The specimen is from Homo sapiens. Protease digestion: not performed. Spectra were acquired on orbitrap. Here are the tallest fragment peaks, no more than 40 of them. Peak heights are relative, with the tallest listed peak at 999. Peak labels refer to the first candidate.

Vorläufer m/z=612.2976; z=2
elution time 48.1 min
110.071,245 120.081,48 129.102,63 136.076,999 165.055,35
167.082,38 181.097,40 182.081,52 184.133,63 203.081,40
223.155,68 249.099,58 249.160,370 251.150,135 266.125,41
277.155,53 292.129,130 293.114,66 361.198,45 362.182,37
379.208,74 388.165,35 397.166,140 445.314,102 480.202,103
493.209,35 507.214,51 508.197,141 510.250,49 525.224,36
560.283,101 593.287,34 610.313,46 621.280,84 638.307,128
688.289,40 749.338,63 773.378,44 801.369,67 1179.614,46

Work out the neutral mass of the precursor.
1222.581 Da [(m/z − 1.00728) × 2].

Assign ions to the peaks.
110.071 -> immonium H; 136.076 -> immonium Y; 182.081 -> y1; 223.155 -> HL-28 internal; 249.160 -> a2; 251.150 -> HL internal; 266.125 -> QH internal; 277.155 -> b2; 292.129 -> y2-18; 293.114 -> y2-17; 379.208 -> QHL internal; 388.165 -> QMQ internal; 397.166 -> MQH internal; 510.250 -> MQHL internal; 525.224 -> QMQH internal; 560.283 -> y4; 773.378 -> a6; 801.369 -> b6

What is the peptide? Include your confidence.
LYQMQHLQY
Chance of being right: 98%

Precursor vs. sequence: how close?
The m/z should be 612.2975 in theory, so the error is +0.1 ppm.